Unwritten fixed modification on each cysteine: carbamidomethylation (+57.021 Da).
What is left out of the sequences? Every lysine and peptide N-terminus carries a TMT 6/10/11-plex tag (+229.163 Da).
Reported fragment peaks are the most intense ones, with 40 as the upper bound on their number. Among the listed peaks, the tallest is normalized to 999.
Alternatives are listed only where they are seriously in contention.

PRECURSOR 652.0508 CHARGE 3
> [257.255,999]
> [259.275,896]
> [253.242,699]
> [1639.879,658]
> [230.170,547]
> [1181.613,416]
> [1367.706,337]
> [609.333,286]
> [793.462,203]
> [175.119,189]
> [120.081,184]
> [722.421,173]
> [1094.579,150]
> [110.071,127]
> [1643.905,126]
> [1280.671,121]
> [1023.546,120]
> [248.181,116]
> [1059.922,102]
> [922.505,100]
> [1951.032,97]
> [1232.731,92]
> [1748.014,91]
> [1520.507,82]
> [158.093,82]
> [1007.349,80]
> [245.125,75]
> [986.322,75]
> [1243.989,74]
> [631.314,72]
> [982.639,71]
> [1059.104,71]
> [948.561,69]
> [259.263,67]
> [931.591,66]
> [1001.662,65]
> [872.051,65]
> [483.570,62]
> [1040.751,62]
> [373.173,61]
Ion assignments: whole tag 230.170 | y11 1181.613 | y13 1367.706 | y5 609.333 | y7 793.462 | y1 175.119 | imm F 120.081 | y6 722.421 | y10 1094.579 | y12 1280.671 | y9 1023.546 | y8 922.505 | b8 1232.731 | y1-17 158.093 | y2-17 245.125 | b5 931.591 | internal ATEA 373.173
Top hit: KSVSATEALFSLSR
Estimated confidence: firm
Competing matches: n/a
Chemical formula: C81[13C]8H150N20[15N]2O26
Precursor mass error: +0.3 ppm
Intensity explained: 40%
Protein's organism: Mytilus galloprovincialis
Measured neutral mass: 1953.131 Da
Order not shown by the fragments: F10-S13

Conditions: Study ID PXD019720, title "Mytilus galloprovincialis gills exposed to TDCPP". Organism of origin: Mytilus galloprovincialis. Sample details: run type: fraction series; material: gills; mixed conditions: control, solvent control (acetone) and TDCPP 10 µg/L at 7 and 28 days; extract: high pH reversed-phase peptide fraction; fraction: fraction 8. Proteolytic enzyme: trypsin. The mass spectrometer used for acquisition was LTQ Orbitrap Elite.